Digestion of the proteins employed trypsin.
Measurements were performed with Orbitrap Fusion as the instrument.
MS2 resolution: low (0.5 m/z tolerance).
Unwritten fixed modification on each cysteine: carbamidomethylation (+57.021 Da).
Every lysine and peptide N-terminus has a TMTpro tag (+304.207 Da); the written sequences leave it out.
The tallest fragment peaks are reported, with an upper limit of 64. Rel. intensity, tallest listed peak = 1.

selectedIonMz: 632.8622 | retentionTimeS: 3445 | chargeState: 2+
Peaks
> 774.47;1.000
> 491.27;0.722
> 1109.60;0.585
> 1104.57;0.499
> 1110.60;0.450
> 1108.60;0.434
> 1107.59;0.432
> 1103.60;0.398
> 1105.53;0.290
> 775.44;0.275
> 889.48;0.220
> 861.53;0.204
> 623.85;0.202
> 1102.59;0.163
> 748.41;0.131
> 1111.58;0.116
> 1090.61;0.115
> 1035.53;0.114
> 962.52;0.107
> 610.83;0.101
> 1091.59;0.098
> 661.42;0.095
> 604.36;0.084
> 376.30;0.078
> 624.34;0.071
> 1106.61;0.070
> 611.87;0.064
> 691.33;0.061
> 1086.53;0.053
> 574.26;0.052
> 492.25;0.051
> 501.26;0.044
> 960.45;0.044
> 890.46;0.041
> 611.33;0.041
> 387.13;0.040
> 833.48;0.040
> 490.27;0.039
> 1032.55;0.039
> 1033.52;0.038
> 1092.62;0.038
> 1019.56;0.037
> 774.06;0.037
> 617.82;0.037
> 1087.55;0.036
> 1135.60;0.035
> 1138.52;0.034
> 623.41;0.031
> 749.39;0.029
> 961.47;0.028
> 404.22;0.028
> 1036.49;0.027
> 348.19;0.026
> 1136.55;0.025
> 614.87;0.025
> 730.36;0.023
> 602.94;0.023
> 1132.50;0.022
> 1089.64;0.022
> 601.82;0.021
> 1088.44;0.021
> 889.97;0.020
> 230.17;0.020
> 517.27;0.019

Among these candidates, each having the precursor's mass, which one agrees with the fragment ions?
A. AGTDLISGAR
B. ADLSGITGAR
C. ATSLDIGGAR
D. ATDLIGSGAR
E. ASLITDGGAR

B, namely ADLSGITGAR.

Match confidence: 0.99
Fragment ions: 404.22 y4+; 517.27 y5+; 574.26 y6+; 661.42 y7+; 774.47 y8+; 889.48 y9+; 376.30 b1+; 491.27 b2+; 604.36 b3+; 691.33 b4+; 748.41 b5+; 861.53 b6+; 962.52 b7+; 1019.56 b8+; 1090.61 b9+; 387.13 y4-NH3+; 730.36 b5-H2O+; 348.19 a1+; 833.48 a6+; 623.85 precursor-H2O++; 492.25 b2+ M+1; 749.39 b5+ M+1; 775.44 y8+ M+1; 1091.59 b9+ M+1